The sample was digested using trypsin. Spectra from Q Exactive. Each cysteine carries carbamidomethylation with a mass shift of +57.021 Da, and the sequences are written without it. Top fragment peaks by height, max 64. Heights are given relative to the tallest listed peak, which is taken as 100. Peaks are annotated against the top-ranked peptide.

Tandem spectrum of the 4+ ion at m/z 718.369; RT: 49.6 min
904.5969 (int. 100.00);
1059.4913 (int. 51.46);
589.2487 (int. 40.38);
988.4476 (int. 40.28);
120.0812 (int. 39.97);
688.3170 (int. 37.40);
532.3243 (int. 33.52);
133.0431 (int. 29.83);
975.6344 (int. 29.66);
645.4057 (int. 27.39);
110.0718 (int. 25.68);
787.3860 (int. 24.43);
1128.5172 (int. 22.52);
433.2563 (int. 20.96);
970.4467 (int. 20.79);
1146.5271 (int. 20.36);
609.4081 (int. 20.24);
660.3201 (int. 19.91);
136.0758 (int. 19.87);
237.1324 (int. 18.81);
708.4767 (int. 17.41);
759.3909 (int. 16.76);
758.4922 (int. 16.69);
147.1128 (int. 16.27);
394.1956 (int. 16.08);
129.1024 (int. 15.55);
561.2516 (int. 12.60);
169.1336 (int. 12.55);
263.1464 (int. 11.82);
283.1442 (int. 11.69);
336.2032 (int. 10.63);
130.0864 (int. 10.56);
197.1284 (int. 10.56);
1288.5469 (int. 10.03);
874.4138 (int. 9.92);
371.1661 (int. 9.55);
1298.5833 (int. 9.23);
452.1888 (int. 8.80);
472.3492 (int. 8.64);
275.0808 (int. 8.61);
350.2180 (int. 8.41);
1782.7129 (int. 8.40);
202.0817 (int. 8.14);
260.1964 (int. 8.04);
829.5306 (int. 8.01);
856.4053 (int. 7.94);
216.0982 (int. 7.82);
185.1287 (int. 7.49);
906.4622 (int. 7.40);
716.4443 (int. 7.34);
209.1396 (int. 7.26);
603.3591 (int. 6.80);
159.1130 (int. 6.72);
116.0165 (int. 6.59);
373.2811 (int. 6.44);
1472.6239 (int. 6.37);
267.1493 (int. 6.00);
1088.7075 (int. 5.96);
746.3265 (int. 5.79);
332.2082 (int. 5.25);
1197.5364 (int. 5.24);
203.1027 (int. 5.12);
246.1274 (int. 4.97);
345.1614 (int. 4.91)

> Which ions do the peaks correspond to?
{"147.1128": "y(1) +K", "260.1964": "y(2) +L", "373.2811": "y(3) +L", "472.3492": "y(4) +V", "609.4081": "y(5) +H", "708.4767": "y(6) +V", "904.5969": "y(8) +PV", "975.6344": "y(9) +A", "452.1888": "b(4)", "589.2487": "b(5) +H", "688.3170": "b(6) +V", "787.3860": "b(7) +V", "394.1956": "b(7)++", "874.4138": "b(8) +S", "1059.4913": "b(10) +NA", "1146.5271": "b(11) +S", "1782.7129": "b(16)", "129.1024": "y(1)-H2O", "130.0864": "y(1)-NH3", "856.4053": "b(8)-H2O", "970.4467": "b(9)-H2O", "1128.5172": "b(11)-H2O", "1288.5469": "b(12)-H2O", "561.2516": "a(5)", "660.3201": "a(6)", "759.3909": "a(7)", "169.1336": "internal PV-CO", "185.1287": "internal LA", "197.1284": "internal PV", "202.0817": "internal SN", "203.1027": "internal TT", "209.1396": "internal HV-CO", "216.0982": "internal TN", "237.1324": "internal HV", "275.0808": "internal NC", "336.2032": "internal HVV", "345.1614": "internal CLA", "350.2180": "internal HVL", "433.2563": "internal PVVH", "532.3243": "internal PVVHV", "645.4057": "internal PVVHVL", "110.0718": "imm H", "133.0431": "imm C(cam)"}

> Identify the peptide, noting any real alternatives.
ANEHHVVSNASCTTNCLAPVVHVLLK [0.99]

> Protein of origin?
Glyceraldehyde-3-phosphate dehydrogenase (gap, S5ZNU1, Treponema pedis), residues 172 to 197.

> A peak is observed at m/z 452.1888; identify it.
That peak, m/z 452.1888, is b(4): the first 4 residues (ANEH), charge 1+.

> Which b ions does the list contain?
b4, b5, b6, b7, b8, b10, b11 and b16.